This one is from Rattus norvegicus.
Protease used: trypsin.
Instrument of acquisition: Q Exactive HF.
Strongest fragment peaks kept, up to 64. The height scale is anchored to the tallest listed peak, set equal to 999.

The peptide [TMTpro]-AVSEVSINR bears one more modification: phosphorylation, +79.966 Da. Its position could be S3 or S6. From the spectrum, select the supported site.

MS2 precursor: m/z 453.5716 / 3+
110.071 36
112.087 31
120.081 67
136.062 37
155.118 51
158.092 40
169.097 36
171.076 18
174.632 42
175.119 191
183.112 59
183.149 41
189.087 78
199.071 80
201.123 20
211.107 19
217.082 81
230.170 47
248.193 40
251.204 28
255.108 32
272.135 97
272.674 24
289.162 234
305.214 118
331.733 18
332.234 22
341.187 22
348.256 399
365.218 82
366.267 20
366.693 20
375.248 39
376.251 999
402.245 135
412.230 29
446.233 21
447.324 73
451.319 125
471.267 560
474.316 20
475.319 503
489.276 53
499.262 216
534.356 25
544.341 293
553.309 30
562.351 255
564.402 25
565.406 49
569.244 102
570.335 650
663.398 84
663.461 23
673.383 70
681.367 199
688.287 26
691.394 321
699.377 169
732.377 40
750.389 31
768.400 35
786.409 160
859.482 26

The modified site is S6, giving [TMTpro]-AVSEVS[Phospho]INR. Putting the modification on S6 matches b3 at 562.351, y4 at 569.244 and b4 at 691.394; putting it on S3 does not.

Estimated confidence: near certain
Fragment annotation: Imm-R-NH3 112.087, y1-NH3 158.092, y1 175.119, int(SE-CO) 189.087, int(SE-H2O) 199.071, int(SE) 217.082, y2-NH3 272.135, y2 289.162, cleaved tag 305.214, a1 348.256, b1 376.251, y3 402.245, a2 447.324, y4-H3PO4 471.267, b2 475.319, a3 534.356, b3-H2O 544.341, b3 562.351, y4 569.244, y5-H3PO4 570.335, a4 663.398, b4-H2O 673.383, b4 691.394, y6-H3PO4 699.377, y7-H3PO4 786.409, b6-H3PO4 859.482